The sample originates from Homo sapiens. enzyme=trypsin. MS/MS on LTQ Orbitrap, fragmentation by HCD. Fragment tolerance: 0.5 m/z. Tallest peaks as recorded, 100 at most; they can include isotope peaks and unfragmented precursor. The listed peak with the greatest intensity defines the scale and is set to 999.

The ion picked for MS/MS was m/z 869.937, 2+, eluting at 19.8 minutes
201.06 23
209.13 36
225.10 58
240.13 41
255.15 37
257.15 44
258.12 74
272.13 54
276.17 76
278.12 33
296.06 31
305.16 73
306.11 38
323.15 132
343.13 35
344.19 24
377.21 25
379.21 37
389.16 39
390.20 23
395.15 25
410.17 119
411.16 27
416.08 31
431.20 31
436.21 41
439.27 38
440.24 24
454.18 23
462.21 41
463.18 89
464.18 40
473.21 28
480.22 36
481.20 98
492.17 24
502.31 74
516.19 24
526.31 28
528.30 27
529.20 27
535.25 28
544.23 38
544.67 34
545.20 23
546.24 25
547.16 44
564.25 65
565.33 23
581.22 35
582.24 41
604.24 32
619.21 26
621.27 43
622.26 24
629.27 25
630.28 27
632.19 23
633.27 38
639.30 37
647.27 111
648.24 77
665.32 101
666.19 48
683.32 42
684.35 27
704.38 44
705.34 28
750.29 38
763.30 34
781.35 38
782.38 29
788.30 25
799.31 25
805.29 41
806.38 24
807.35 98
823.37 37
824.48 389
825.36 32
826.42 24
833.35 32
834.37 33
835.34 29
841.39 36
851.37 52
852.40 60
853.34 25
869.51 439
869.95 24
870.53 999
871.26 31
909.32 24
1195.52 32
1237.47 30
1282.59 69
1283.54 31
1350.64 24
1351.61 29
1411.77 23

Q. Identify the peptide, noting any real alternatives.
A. EAKKSFNDDAMLIEK
Assignment confidence: 99%

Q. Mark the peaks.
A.
- b2, 201.06
- y2-H2O, 258.12
- y2, 276.17
- y3, 389.16
- y7++, 410.17
- b4-H2O, 439.27
- y4, 502.31
- b5-H2O, 526.31
- b5, 544.23
- y5, 633.27
- y6, 704.38
- b7-NH3, 788.30
- y10, 1195.52
- b11, 1237.47
- y11, 1282.59
- y11 isotope, 1283.54
- b12, 1350.64

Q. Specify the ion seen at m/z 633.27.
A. At m/z 633.27: y5, corresponding to the last 5 residues (MLIEK), charge 1+.